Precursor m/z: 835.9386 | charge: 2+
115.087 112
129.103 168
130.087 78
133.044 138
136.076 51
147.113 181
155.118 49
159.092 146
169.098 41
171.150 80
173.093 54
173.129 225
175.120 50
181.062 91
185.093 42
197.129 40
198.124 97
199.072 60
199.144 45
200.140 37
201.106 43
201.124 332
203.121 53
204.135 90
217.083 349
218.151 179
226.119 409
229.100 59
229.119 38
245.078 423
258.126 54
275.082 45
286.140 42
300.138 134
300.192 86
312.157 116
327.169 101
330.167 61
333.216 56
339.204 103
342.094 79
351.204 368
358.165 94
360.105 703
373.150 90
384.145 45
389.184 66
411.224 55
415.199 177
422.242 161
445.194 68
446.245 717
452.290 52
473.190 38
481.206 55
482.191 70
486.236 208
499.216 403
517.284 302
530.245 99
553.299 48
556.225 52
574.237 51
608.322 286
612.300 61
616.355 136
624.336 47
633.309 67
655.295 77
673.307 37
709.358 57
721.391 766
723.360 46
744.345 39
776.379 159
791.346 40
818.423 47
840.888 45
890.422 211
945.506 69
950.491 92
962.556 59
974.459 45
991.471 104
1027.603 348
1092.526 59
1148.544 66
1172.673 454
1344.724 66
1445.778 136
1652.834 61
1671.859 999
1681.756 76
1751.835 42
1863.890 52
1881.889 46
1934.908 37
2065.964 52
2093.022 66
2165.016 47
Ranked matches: {"PQTGDPIQIPAGYSVK": "firm"}
Chemical formula: C75H119N19O24; Matched intensity: 27%; Backbone bonds with an ion: 9 of 15; Organism: Streptomyces rimosus; Observed mass: 1669.863 Da; Peptide ends: one end was not made by the enzyme; Order not shown by the fragments: P1-Q2, G4-D5, P6-I7, Q8-I9, G12-Y13, S14-V15
Assignments: 129.103 y1-H2O+ | 130.087 y1-NH3+ | 136.076 Y immonium | 147.113 y1+ | 198.124 a2+ | 226.119 b2+ | 327.169 b3+ | 333.216 y3+ | 339.204 int PIQ | 389.184 int PAGY | 452.290 int PIQI | 481.206 b5-H2O+ | 482.191 b5-NH3+ | 499.216 b5+ | 553.299 y5+ | 624.336 y6+ | 709.358 b7+ | 721.391 y7+ | 945.506 y9-NH3+ | 950.491 b9+ | 1172.673 y11+ | 1344.724 y13+ | 1445.778 y14+

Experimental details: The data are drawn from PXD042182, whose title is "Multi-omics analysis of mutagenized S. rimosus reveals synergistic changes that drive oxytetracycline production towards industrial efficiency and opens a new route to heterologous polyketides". The sample analysed here came from Streptomyces rimosus subsp. rimosus. Experimental condition: material: cells. Digestion was done with trypsin. Acquisition instrument: Q Exactive HF. These are deconvoluted peaks, so an ion of higher charge, the precursor included, can appear at its 1+ m/z.